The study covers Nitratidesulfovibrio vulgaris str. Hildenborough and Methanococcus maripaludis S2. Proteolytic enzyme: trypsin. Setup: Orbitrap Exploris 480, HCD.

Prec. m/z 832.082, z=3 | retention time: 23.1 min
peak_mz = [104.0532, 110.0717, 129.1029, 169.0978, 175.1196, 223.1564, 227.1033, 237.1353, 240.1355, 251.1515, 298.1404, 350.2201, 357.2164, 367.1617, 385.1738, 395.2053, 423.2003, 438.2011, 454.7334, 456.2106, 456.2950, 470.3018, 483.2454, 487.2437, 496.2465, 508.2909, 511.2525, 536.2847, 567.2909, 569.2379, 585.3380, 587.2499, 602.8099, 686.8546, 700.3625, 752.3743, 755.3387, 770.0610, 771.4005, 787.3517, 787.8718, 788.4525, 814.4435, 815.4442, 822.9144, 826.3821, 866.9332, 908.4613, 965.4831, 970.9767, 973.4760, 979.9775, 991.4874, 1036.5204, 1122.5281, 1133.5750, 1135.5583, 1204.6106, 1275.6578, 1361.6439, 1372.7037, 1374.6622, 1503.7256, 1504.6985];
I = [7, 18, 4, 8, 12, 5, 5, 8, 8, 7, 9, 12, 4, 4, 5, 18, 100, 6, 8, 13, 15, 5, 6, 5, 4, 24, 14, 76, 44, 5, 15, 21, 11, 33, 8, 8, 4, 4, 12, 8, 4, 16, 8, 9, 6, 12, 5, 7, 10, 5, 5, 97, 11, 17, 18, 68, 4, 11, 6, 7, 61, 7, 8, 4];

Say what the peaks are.
104.0532,immonium M
110.0717,immonium H
169.0978,internal-PA
175.1196,y1
223.1564,internal-HI-CO
227.1033,internal-PE
237.1353,internal-VH
240.1355,internal-PAA
251.1515,internal-HI
298.1404,internal-PEA
350.2201,internal-VHI
385.1738,internal-PEAS
395.2053,a4
423.2003,b4
454.7334,y8 2+
456.2106,internal-PEASA
456.2950,y4
483.2454,y9 2+
487.2437,b10-H2O 2+
496.2465,b10 2+
508.2909,a5
536.2847,b5
567.2909,y11 2+
585.3380,y5
587.2499,internal-PEASAM
602.8099,y12 2+
686.8546,y14 2+
700.3625,y6
752.3743,y15 2+
770.0610,y23 3+
771.4005,y7
866.9332,y18 2+
908.4613,y8
965.4831,y9
970.9767,y20-H2O 2+
973.4760,b10-H2O
979.9775,y20 2+
991.4874,b10
1036.5204,y10
1122.5281,b11
1133.5750,y11
1204.6106,y12
1275.6578,y13
1372.7037,y14

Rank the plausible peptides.
ADVHIPEASAMPAAPAGHADEPAIR [secure, 99%]